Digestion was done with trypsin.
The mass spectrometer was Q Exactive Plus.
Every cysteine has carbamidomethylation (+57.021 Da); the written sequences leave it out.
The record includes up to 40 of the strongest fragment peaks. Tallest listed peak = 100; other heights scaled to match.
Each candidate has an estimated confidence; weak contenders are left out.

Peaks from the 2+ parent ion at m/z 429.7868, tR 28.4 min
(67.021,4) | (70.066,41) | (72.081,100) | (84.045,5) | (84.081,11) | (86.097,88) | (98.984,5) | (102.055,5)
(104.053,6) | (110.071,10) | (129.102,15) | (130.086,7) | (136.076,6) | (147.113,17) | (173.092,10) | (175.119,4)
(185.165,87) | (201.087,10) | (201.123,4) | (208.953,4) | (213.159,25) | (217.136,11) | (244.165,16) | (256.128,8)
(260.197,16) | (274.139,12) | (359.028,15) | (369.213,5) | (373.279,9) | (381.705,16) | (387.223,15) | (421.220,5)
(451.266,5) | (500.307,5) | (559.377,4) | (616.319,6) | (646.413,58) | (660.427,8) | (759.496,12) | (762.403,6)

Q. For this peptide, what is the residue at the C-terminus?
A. The residue is lysine (K).

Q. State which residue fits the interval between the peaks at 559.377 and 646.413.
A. The step is 87.036; serine (S) has residue mass 87.032 and matches it.

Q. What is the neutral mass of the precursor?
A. 857.559 Da = 2 × (m/z − 1.00728).

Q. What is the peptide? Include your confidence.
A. VLSSVILK
Estimated probability: 99%

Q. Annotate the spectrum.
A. {"imm V": 72.081, "imm L/I": 86.097, "a2": 185.165, "y6": 646.413, "b2": 213.159, "y1": 147.113, "y2": 260.197, "b4": 387.223, "y1-18": 129.102, "y7": 759.496, "internal SSV": 274.139, "imm K-17": 84.081, "y3": 373.279, "internal SSV-18": 256.128, "y1-17": 130.086, "b4-18": 369.213, "internal LS": 201.123, "y5": 559.377}